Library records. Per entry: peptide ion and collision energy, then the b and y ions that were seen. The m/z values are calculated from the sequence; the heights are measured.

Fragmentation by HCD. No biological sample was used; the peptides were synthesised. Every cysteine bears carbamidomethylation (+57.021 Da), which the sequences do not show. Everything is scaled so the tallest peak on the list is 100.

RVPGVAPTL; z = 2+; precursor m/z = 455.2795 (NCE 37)
132.102=11.9 y1
205.629=0.2 b4^2
233.150=20.1 y2
256.177=11.2 b2
290.682=0.7 b6^2
330.202=22.6 y3
339.208=0.3 b7^2
401.239=2.2 y4
410.251=21.9 b4
509.319=53.1 b5
580.357=100.0 b6
677.409=0.3 b7
778.457=4.5 b8

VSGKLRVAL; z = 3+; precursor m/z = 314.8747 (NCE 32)
132.102=18.9 y1
187.108=1.5 b2
203.139=7.2 y2
321.208=5.7 b6^2
350.247=4.8 y6^2
378.758=7.1 y7^2
422.274=6.4 y8^2
458.309=37.3 y4
571.393=100.0 y5
641.409=4.5 b6
699.488=16.0 y6
756.509=11.1 y7

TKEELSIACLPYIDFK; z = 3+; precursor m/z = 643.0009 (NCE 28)
147.113=12.6 y1
294.181=14.0 y2
359.193=6.0 b3
391.708=30.3 y6^2
516.755=6.3 b9^2
522.292=7.4 y4
601.319=7.9 b5
685.356=10.1 y5
688.351=14.0 b6
782.408=100.0 y6
801.435=15.4 b7
872.472=14.9 b8
895.492=13.2 y7
1032.503=15.5 b9
1055.523=14.0 y8
1145.587=6.5 b10

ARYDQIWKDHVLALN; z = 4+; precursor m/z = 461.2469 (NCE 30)
133.061=35.2 y1
159.095=6.5 immonium W
246.145=1.5 y2
317.651=4.6 b5^2
374.193=1.4 b6^2
391.209=1.0 b3
438.551=16.3 b10^3
467.233=2.0 b7^2
471.574=19.7 b11^3
506.236=9.8 b4
509.269=11.6 b12^3
532.948=11.1 b13^3
588.793=3.6 b9^2
634.294=19.9 b5
657.323=100.0 b10^2
706.857=55.1 b11^2
747.378=12.8 b6
763.399=9.1 b12^2
781.420=1.2 y7
798.918=24.0 b13^2
933.458=4.0 b7

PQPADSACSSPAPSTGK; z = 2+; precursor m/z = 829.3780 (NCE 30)
147.113=1.8 y1
204.134=4.3 y2
226.119=85.0 b2
305.182=3.7 y3
392.214=2.5 y4
394.208=4.3 b4
489.267=35.7 y5
509.235=5.1 b5
560.304=3.3 y6
657.357=26.4 y7
716.822=79.7 y15^2
744.389=10.0 y8
780.852=3.0 y16^2
831.421=9.8 y9
991.451=16.5 y10
1001.399=3.7 b10
1062.488=7.7 y11
1149.521=15.1 y12
1169.489=5.7 b12
1264.547=12.0 y13
1335.584=5.6 y14
1432.637=100.0 y15

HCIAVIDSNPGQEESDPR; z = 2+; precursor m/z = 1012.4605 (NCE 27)
175.119=2.2 y1
272.172=100.0 y2
298.097=19.3 b2
411.181=10.1 b3
482.218=11.1 b4
581.286=18.0 b5
603.273=2.6 y5
694.370=13.2 b6
732.316=3.1 y6
809.397=12.1 b7
896.429=2.4 b8
943.931=2.9 y17^2
1010.472=14.3 b9
1014.449=16.8 y9
1128.492=3.5 y10
1215.524=10.4 y11
1330.551=15.2 y12
1443.635=18.7 y13
1542.703=7.8 y14
1613.740=11.1 y15
1726.824=9.3 y16
1752.749=41.6 b16
1886.855=1.8 y17

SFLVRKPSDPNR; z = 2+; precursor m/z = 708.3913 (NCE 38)
175.119=23.8 y1
235.108=11.4 b2
348.192=11.1 b3
386.215=100.0 y3
534.799=1.9 y9^2
603.361=4.9 b5
685.326=5.5 y6
731.456=3.1 b6
813.421=5.0 y7
1030.568=58.8 b9

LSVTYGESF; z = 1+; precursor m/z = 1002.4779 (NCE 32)
166.086=38.0 y1
201.123=100.0 b2
253.118=81.8 y2
300.192=18.0 b3
382.161=13.6 y3
401.239=54.2 b4
439.182=12.1 y4
564.303=9.1 b5
602.246=23.6 y5
621.324=7.8 b6
703.293=9.7 y6
750.367=6.6 b7